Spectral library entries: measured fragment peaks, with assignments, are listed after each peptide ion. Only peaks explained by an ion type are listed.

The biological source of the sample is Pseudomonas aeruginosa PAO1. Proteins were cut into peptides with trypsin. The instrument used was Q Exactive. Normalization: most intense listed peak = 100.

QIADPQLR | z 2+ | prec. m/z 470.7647
m/z: 175.119 ab: 13.0 ion: y_1
m/z: 185.092 ab: 4.4 ion: int. DP-CO
m/z: 187.071 ab: 3.5 ion: int. AD
m/z: 213.087 ab: 7.6 ion: int. DP
m/z: 214.155 ab: 14.9 ion: a_2
m/z: 224.139 ab: 5.5 ion: b_2-H2O
m/z: 225.123 ab: 3.6 ion: b_2-NH3
m/z: 226.118 ab: 5.8 ion: int. PQ
m/z: 257.160 ab: 12.3 ion: y_4++
m/z: 288.203 ab: 4.4 ion: y_2
m/z: 295.175 ab: 3.2 ion: b_3-H2O
m/z: 296.158 ab: 2.9 ion: b_3-NH3
m/z: 410.204 ab: 12.1 ion: b_4-H2O
m/z: 416.262 ab: 3.8 ion: y_3
m/z: 461.758 ab: 6.9 ion: precursor-H2O++
m/z: 496.288 ab: 5.1 ion: y_4-NH3
m/z: 513.314 ab: 100.0 ion: y_4
m/z: 628.341 ab: 5.2 ion: y_5
m/z: 699.377 ab: 18.2 ion: y_6
P(correct): 99%

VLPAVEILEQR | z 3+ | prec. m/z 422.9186
m/z: 169.097 ab: 98.1 ion: int. PA
m/z: 175.119 ab: 75.7 ion: y_1
m/z: 185.164 ab: 79.1 ion: a_2
m/z: 213.159 ab: 19.9 ion: b_2
m/z: 229.118 ab: 11.0 ion: int. VE
m/z: 268.165 ab: 68.1 ion: int. PAV
m/z: 286.152 ab: 13.1 ion: y_2-NH3
m/z: 303.177 ab: 90.5 ion: y_2
m/z: 397.206 ab: 56.2 ion: int. PAVE
m/z: 432.219 ab: 94.2 ion: y_3
m/z: 545.307 ab: 100.0 ion: y_4
m/z: 658.387 ab: 43.8 ion: y_5
m/z: 787.430 ab: 25.6 ion: y_6
m/z: 886.492 ab: 20.7 ion: y_7
m/z: 957.533 ab: 41.5 ion: y_8
P(correct): 99%

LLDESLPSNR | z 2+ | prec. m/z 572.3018
m/z: 175.118 ab: 26.4 ion: y_1
m/z: 199.180 ab: 92.8 ion: a_2
m/z: 217.082 ab: 7.6 ion: int. ES
m/z: 227.175 ab: 26.4 ion: b_2
m/z: 229.117 ab: 5.6 ion: int. LD
m/z: 245.076 ab: 10.4 ion: int. DE
m/z: 314.097 ab: 8.3 ion: int. DES-H2O
m/z: 332.108 ab: 6.3 ion: int. DES
m/z: 342.201 ab: 10.4 ion: b_3
m/z: 376.196 ab: 5.4 ion: y_3
m/z: 456.218 ab: 24.6 ion: y_4-NH3
m/z: 473.245 ab: 100.0 ion: y_4
m/z: 586.328 ab: 22.7 ion: y_5
m/z: 673.357 ab: 55.5 ion: y_6
m/z: 802.401 ab: 43.4 ion: y_7
m/z: 917.428 ab: 98.9 ion: y_8
P(correct): 99%

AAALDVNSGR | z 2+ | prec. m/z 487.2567
m/z: 157.133 ab: 24.2 ion: int. AL-CO
m/z: 175.119 ab: 21.4 ion: y_1
m/z: 185.129 ab: 8.6 ion: int. AL
m/z: 214.118 ab: 49.7 ion: b_3
m/z: 300.156 ab: 6.2 ion: int. ALD
m/z: 433.217 ab: 25.0 ion: y_4
m/z: 478.740 ab: 8.1 ion: precursor-NH3++
m/z: 532.285 ab: 66.2 ion: y_5
m/z: 647.310 ab: 100.0 ion: y_6
m/z: 760.395 ab: 48.2 ion: y_7
m/z: 831.432 ab: 30.9 ion: y_8
P(correct): 99%